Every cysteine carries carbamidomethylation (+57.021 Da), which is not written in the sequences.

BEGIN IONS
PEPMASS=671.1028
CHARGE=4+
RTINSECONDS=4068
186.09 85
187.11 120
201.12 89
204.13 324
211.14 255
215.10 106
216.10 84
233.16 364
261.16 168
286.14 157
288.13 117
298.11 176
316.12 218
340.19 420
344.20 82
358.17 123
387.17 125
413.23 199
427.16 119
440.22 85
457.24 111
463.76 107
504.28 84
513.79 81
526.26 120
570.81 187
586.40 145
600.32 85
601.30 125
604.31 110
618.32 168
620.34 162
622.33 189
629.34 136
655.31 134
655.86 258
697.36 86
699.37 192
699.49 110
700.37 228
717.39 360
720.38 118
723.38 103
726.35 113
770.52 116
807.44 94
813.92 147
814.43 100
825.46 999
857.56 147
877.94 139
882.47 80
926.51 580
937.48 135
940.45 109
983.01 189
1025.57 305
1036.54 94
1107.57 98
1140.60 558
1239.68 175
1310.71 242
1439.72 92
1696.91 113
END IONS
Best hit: IFTAANVPIEWEAVDVTPVRGPDGK (99%)
Modified residues: none; Molecular formula: C122H189N31O37; Matched intensity: 74%; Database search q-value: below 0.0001; Organism: Drosophila melanogaster
Fragment ions:
int(AN)	186.09
y2-17	187.11
int(VT)	201.12
y2	204.13
int(PI)	211.14
int(VD)	215.10
a2	233.16
b2	261.16
int(AVD)	286.14
int(PIE)	340.19
b3-18	344.20
int(TAAN)	358.17
int(WEA)	387.17
y8(2+)	413.23
y9(2+)	463.76
b5	504.28
int(PIEW)	526.26
y11(2+)	570.81
b6-18	600.32
b6-17	601.30
b6	618.32
y12(2+)	620.34
int(PVRGPD)	622.33
y6	629.34
int(PIEWE)	655.31
y13(2+)	655.86
b7-17	700.37
b7	717.39
y14(2+)	720.38
int(PIEWEA)	726.35
y8-18	807.44
y8	825.46
y16(2+)	877.94
y9	926.51
y18(2+)	983.01
y10	1025.57
y11	1140.60
y12	1239.68
y13	1310.71

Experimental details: Organism(s): Drosophila melanogaster. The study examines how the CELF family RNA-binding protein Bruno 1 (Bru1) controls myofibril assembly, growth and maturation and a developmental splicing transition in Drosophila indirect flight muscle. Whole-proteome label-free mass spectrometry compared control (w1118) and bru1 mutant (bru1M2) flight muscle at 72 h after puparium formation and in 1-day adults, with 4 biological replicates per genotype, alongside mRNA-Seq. Conditions of this sample: material: flight muscle. The proteins were cleaved with trypsin. The measurements used Q Exactive HF as the mass spectrometer and HCD for fragmentation.